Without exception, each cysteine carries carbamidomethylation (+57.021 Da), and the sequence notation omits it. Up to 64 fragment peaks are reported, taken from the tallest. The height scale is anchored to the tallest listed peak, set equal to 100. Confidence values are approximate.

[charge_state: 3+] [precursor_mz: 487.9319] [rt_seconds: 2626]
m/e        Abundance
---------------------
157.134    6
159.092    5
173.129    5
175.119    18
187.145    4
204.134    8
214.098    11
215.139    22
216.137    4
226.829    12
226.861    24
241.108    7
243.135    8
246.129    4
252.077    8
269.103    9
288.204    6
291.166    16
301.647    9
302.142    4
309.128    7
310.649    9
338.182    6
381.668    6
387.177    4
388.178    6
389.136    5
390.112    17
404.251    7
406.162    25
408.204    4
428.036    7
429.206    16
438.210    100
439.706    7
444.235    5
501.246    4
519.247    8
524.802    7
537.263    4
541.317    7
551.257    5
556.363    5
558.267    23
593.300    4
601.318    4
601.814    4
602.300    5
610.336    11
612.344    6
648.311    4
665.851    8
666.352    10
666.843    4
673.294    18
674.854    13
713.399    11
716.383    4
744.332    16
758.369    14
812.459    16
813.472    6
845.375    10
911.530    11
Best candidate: LENGHVVTAHISGK
Est. probability: 99%
Mods: none
Molecular formula: C63H104N20O20
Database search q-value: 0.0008
Source protein: Translation initiation factor IF-1 (infA, P69224)
Residues: 26-39
Precursor neutral mass: 1460.774 Da
Termini: one end was not made by the enzyme
Residues the ladder does not order: N3-G4, G13-K14
Assignments: 215.139 is a2; 812.459 is y8; 291.166 is y3; 674.854 is y13^2+; 713.399 is y7; 911.530 is y9; 610.336 is y12^2+; 666.352 is y13-H2O^2+ M+1; 665.851 is y13-H2O^2+; 243.135 is b2; 204.134 is y2; 524.802 is y10^2+; 541.317 is y5; 404.251 is y4; 338.182 is internal HIS; 612.344 is y6; 551.257 is b5; 601.814 is y12-NH3^2+; 601.318 is y12-H2O^2+

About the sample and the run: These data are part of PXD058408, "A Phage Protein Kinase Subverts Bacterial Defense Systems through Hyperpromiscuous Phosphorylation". Sample species: Escherichia coli. Sample conditions: material: cells. Proteolytic enzyme: trypsin. Fragmentation mode: HCD.